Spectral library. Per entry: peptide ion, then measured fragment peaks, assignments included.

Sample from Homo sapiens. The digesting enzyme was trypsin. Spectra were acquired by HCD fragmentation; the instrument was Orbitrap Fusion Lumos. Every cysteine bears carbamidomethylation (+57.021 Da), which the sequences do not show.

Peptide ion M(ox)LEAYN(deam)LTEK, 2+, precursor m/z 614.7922
129.102=72 y1-H2O,
136.076=65 imm. Y,
147.113=82 y1,
169.134=168,
197.129=80 b2-CH4SO,
233.132=890 a2,
244.166=377,
258.124=81,
258.145=40 y2-H2O,
261.127=406 b2,
276.156=63 y2,
298.140=49,
324.156=47,
326.172=80 b3-CH4SO,
377.204=136 y3,
390.170=291 b3,
461.208=59 b4,
490.288=134 y4,
496.762=39,
511.258=51,
511.592=50,
546.267=171,
555.290=46,
573.787=83,
582.794=494 parent-CH4SO²⁺,
605.315=208 y5,
605.787=45 parent-H2O²⁺,
606.281=56 parent-NH3²⁺,
612.311=92,
675.300=46 b6-CH4SO,
736.378=51,
737.382=75,
766.383=108,
768.378=323 y6,
839.415=671 y7,
950.448=155 y8-H2O,
954.434=72,
968.458=1000 y8,
1081.542=149 y9,
1091.526=173
Conf.: confident